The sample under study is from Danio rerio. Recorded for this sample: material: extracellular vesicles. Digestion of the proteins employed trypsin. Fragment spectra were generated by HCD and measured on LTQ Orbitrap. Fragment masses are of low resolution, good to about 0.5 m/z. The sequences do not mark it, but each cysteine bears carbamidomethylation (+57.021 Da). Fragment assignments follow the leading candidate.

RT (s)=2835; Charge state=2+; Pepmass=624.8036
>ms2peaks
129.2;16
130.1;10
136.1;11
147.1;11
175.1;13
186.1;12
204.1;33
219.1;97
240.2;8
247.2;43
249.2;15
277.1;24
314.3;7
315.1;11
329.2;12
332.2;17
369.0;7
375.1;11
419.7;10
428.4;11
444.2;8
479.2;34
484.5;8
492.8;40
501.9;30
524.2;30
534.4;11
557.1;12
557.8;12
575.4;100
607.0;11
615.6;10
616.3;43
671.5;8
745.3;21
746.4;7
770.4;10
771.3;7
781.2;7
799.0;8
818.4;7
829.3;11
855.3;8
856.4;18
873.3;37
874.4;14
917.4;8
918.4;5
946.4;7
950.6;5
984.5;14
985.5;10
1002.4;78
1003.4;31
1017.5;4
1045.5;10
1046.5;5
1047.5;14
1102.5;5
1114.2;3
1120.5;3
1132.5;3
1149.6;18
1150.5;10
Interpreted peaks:
147.1,y1
204.1,y2
332.2,y3
479.2,y4
616.3,y5
745.3,y6
873.3,y7
1002.4,y8
501.9,y8 2+
1149.6,y9
575.4,y9 2+
247.2,b2
770.4,b6
917.4,b7
1045.5,b8
1102.5,b9
186.1,y2-H2O
314.3,y3-H2O
315.1,y3-NH3
855.3,y7-H2O
856.4,y7-NH3
428.4,y7-H2O 2+
984.5,y8-H2O
492.8,y8-H2O 2+
1132.5,y9-NH3
219.1,a2
1017.5,a8
615.6,parent-H2O 2+
746.4,y6 isotope
874.4,y7 isotope
918.4,b7 isotope
985.5,y8-H2O isotope
1003.4,y8 isotope
1046.5,b8 isotope
1150.5,y9 isotope
Peptide: VFEQEHFQGK
Conf.: 99%
Alternative assignments: nothing close
Mods: none | Precursor error: -0.7 ppm | Share of listed intensity explained: 73% | Bonds covered: 9 of 9 | Specificity: one end was not made by the enzyme | Order not shown by the fragments: none